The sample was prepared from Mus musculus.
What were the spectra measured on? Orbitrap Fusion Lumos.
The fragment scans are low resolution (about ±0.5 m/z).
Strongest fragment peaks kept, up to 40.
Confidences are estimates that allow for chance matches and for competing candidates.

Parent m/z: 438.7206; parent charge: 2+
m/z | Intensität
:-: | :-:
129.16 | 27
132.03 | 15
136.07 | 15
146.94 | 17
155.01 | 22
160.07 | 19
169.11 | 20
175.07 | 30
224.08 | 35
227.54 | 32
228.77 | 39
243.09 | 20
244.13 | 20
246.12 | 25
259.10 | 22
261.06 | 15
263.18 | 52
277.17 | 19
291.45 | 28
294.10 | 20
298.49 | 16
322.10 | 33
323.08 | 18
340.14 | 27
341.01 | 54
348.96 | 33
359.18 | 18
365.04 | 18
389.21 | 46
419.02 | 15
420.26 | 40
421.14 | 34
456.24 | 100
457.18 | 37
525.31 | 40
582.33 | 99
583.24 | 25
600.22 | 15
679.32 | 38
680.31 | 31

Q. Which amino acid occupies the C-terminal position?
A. Arginine, R.

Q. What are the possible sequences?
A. VPGS(ph)PIAR
Estimated confidence: almost certain
Close rivals: none found

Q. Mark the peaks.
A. a2 (169.11); y1 (175.07); y4++ (228.77); y2 (246.12); y5-H3PO4++ (263.18); y3 (359.18); b5-H3PO4 (420.26); y4 (456.24); y4 13C (457.18); y5-H3PO4 (525.31); y6-H3PO4 (582.33); y6-H3PO4 13C (583.24); y7-H3PO4 (679.32); y6 (680.31)

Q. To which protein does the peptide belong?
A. Protocadherin-12 (Pcdh12, O55134), residues 882 to 889.

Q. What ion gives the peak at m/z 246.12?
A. Ion y2 is the peak at m/z 246.12: the last 2 residues (AR), charge 1+.